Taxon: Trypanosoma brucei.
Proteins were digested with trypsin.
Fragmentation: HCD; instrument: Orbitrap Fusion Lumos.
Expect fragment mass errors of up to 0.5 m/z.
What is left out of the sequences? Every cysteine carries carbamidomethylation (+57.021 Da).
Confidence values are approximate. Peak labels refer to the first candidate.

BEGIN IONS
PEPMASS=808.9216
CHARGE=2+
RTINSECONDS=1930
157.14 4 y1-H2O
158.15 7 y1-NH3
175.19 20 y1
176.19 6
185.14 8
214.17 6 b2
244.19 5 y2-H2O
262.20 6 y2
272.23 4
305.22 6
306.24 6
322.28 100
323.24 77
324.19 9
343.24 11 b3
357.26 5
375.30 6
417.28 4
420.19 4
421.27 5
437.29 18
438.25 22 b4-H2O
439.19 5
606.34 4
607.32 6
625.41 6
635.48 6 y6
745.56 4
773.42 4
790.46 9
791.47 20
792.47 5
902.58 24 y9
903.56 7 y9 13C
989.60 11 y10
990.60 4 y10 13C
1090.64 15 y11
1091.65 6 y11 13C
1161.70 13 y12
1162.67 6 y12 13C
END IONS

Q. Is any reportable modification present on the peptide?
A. Modifications to report: none.

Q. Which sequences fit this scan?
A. {"VNELATSPAVASTNSR": "secure, 99%"}

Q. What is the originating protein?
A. ATP-dependent RNA helicase (Tb04.1H19.1490, D6XFK8), residues 171 to 186.

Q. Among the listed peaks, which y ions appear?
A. y1, y2, y6, y9, y10, y11 and y12.

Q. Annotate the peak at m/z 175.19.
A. The peak at m/z 175.19 is y1: the last residue (R), charge 1+.